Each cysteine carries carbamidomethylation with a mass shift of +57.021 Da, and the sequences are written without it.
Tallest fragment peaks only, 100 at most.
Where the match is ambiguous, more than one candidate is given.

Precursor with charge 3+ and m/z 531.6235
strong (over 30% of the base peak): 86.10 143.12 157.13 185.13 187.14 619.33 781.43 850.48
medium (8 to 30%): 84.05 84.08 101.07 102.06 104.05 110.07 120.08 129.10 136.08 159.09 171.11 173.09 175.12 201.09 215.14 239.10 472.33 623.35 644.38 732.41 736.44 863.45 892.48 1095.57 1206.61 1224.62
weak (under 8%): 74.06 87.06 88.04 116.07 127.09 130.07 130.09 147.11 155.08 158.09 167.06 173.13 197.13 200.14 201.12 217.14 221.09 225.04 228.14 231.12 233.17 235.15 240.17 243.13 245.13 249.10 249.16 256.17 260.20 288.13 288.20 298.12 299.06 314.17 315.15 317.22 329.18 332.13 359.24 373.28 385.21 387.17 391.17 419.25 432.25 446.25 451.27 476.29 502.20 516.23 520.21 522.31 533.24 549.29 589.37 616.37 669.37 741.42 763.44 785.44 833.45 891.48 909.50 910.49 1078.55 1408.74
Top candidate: ALAIEWQHGDLALR
Probability correct: 0.99
Modified residues: none
Chemical formula: C72H113N21O20
Explained intensity: 44%
Bond coverage: 11 of 13
Protein: DNA mismatch repair protein MutL (mutL, A0ABD0BJZ2)
Residues: 224-237
Protein's organism: Enterobacter cloacae
Order not fixed by the main ion series: A1-L2, G9-D10
Fragment matches: 84.05 is Imm-E-H2O; 86.10 is Imm-L/I; 88.04 is Imm-D; 101.07 is Imm-Q; 102.06 is Imm-E; 110.07 is Imm-H; 157.13 is a2; 158.09 is y1-NH3; 159.09 is Imm-W; 175.12 is y1; 185.13 is b2; 215.14 is int IE-CO; 243.13 is int IE; 256.17 is b3; 288.20 is y2; 314.17 is int AIE; 315.15 is int WQ; 359.24 is y3; 446.25 is y8-H2O^2+; 472.33 is y4; 644.38 is y6; 781.43 is y7; 891.48 is y8-H2O; 909.50 is y8; 1078.55 is y9-NH3; 1095.57 is y9; 1206.61 is y10-H2O; 1224.62 is y10; 1408.74 is y12

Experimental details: Species: Enterobacter cloacae. Conditions of this sample: strain: ATCC 23355; material: cell lysate; extract: streptavidin enrichment of click-labelled proteins. Digest: trypsin. Tandem mass spectra were obtained on Q Exactive Plus. Note that fragments of known charge are reported as if singly charged.